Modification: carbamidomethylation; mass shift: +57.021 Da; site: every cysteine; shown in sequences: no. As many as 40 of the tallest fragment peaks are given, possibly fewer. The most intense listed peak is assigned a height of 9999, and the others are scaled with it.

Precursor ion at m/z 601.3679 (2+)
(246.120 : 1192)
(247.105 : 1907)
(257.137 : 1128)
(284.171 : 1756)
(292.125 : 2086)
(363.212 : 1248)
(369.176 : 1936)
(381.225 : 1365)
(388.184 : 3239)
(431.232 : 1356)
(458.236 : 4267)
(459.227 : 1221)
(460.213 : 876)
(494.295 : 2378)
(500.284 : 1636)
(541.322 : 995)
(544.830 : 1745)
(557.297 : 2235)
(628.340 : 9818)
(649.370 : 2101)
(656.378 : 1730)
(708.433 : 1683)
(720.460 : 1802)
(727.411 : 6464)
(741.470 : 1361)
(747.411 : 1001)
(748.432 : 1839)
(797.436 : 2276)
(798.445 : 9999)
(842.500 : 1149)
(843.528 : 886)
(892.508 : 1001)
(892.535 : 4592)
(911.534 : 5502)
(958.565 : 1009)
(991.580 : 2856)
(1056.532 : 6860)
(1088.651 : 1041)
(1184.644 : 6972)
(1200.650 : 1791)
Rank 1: IPVGDIIIHPK (90%)
Mods: none | Calculated mass: 1200.7230 Da | Mass error: -1.5 ppm | Share of listed intensity explained: 11% | Bond coverage: 5 of 10 | Protein's organism: Mus musculus
Matched peaks:
381.225,y3+
544.830,y10++
708.433,b7+
892.535,y8+
958.565,b9+
1088.651,y10+

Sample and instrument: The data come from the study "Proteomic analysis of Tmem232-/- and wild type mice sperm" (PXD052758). The sample originates from Mus musculus. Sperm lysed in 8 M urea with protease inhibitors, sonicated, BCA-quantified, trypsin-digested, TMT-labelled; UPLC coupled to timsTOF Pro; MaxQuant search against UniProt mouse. Recorded for this sample: material: sperm from caudal epididymis; time: 8 weeks old; multiplexed genotypes: Tmem232 knockout and wild type. The digesting enzyme was trypsin. The instrument used was timsTOF Pro. Fragment m/z values are singly charged equivalents where a charge could be assigned, and as recorded otherwise.